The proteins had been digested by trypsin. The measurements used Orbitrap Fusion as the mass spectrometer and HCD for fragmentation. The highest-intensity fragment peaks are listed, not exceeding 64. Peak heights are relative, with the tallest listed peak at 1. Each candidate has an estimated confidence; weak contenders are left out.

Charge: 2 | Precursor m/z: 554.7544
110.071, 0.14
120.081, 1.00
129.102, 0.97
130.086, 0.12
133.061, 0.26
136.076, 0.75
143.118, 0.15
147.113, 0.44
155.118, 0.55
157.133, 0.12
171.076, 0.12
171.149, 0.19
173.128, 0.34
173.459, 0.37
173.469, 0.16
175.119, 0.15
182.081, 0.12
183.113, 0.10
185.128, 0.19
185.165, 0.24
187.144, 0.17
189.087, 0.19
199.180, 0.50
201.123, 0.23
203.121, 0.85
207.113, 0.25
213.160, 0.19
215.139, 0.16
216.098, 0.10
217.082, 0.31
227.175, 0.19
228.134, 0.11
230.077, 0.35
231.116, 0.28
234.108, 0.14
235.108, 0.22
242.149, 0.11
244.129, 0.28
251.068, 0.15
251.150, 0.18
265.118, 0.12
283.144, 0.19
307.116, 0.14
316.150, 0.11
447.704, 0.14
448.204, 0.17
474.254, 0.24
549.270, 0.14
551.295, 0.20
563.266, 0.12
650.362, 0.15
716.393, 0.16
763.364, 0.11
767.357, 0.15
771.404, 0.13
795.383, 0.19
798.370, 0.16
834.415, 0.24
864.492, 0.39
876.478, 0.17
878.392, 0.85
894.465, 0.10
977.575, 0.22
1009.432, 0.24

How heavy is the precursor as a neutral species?
Using (m/z − 1.00728) × 2, the mass is 1107.494 Da.

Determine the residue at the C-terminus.
It is lysine (K).

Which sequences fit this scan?
VMDDVEAAMK 99%

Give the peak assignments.
y1-H2O 129.10; a2 203.12; y8 878.39; y1 147.11; b2 231.12; y9 1009.43; y5 549.27; y1-NH3 130.09; y7 763.36

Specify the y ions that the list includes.
y1, y5, y7, y8 and y9.